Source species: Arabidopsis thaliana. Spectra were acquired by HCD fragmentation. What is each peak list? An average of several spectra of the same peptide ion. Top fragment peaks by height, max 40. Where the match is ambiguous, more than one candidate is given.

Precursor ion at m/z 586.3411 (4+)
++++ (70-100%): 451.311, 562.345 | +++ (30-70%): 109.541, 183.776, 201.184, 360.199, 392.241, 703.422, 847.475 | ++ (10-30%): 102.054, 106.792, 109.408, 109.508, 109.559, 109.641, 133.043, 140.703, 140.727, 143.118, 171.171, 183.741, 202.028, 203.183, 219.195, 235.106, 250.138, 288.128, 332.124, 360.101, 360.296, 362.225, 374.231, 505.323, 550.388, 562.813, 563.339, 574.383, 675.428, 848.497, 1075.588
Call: (itraq8)-SLGLGDLDFSAVIEAVK(itraq8)
Certainty: 0.99
Mods: an iTRAQ 8-plex tag on the N-terminus and an iTRAQ 8-plex tag on K17; Calculated mass: 2341.3354 Da; Share of listed intensity explained: 32%; Bond coverage: 7 of 16; Organism: Arabidopsis thaliana; Order not fixed by the main ion series: G5-D6, L7-D8, F9-V16
Annotated peaks: 102.054 is immonium E, 392.241 is b1, 451.311 is y1, 505.323 is b2, 562.345 is b3, 563.339 is b3 iso1, 675.428 is b4, 847.475 is b6, 1075.588 is b8